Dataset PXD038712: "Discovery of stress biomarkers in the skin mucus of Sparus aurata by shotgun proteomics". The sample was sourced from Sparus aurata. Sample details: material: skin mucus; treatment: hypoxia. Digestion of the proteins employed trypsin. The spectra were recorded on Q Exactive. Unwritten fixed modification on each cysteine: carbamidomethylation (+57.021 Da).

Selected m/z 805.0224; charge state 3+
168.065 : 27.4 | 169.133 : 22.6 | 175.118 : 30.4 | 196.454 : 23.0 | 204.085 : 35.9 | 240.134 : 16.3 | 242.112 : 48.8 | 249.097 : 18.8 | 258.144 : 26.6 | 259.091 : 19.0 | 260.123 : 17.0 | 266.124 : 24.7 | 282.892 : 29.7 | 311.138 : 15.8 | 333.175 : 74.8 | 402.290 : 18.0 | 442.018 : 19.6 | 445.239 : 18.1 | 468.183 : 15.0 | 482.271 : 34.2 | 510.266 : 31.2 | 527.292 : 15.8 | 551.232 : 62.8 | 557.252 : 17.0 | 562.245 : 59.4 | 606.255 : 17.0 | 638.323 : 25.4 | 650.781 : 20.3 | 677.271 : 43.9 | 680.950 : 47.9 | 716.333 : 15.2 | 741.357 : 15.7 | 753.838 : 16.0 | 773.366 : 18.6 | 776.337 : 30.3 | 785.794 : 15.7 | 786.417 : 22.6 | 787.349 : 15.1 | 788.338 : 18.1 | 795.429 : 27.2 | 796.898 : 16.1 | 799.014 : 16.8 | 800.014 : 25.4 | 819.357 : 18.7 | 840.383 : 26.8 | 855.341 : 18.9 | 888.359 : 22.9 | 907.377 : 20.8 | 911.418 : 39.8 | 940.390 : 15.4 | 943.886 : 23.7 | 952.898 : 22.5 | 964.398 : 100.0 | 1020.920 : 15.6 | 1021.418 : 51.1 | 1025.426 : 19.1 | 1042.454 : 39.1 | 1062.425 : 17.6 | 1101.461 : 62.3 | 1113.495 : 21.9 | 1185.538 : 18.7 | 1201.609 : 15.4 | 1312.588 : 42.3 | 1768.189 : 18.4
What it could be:
* ASTLHQSDAMAAQHGMVDGGDGEK, very strong
PTMs: none
Monoisotopic mass: 2412.0434 Da
Precursor mass error: +0.8 ppm
Explained intensity: 59%
Precursor neutral mass: 2412.045 Da
Cleavage: one end was not made by the enzyme
Stretches of unproven order: A1-T3, S7-D8, A12-Q13, G19-D21, G22-K24
Interpreted peaks:
964.398 y10+
333.175 y3+
551.232 y11++
1101.461 y11+
562.245 y6+
242.112 b3-H2O+
677.271 y7+
1312.588 b13+
911.418 b9+
1042.454 b10+
482.271 a5+
510.266 b5+
776.337 y8+
840.383 b8+
258.144 y2-H2O+
638.323 b6+
266.124 internal-HQ
943.886 y19-NH3++
888.359 y18++
1113.495 b11+
907.377 y9+
650.781 y13++
1025.426 b10-NH3+
819.357 b16++
260.123 b3+
557.252 b11++
606.255 y12-H2O++
799.014 p-H2O+++
753.838 b15++
1020.920 y20++
468.183 internal-HQSD